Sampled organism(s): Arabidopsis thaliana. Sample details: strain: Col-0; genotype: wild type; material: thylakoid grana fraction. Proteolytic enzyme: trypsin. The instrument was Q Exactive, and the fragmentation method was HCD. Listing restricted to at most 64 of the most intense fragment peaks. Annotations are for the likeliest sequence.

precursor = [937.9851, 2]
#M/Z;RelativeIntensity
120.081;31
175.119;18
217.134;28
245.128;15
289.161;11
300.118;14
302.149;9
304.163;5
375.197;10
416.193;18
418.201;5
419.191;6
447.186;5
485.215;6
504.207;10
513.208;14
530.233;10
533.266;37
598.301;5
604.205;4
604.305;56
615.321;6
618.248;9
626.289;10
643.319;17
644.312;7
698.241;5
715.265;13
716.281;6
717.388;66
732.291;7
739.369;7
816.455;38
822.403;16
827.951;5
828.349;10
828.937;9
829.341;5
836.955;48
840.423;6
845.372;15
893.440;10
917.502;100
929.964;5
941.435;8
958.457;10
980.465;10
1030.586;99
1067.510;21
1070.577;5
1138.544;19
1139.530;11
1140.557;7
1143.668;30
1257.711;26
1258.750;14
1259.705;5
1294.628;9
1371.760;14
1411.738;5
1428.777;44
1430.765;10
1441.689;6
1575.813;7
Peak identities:
120.081  imm(F)
175.119  y1+
217.134  internal-PF-CO
245.128  internal-PF
300.118  b3+
302.149  internal-PFG
304.163  y2+
375.197  y3+
416.193  internal-PFGN
419.191  a4+
447.186  b4+
504.207  b5+
530.233  internal-PFGNN
533.266  y5+
604.305  y6+
618.248  b6+
643.319  internal-PFGNNL
715.265  b7-NH3+
717.388  y7+
732.291  b7+
816.455  y8+
827.951  y16-H2O++
828.349  b8-NH3+
836.955  y16++
845.372  b8+
917.502  y9+
941.435  b9-NH3+
958.457  b9+
1030.586  y10+
1140.557  b11-H2O+
1143.668  y11+
1257.711  y12+
1371.760  y13+
1411.738  y14-NH3+
1428.777  y14+
Candidates, best first:
* SDPFGNNLLTVIAGTAER [confident]
Calculated mass: 1873.9534 Da
Matched intensity: 77%
Cleavages seen: 15 of 17
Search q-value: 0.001
Order not fixed by the main ion series: S1-D2, G14-T15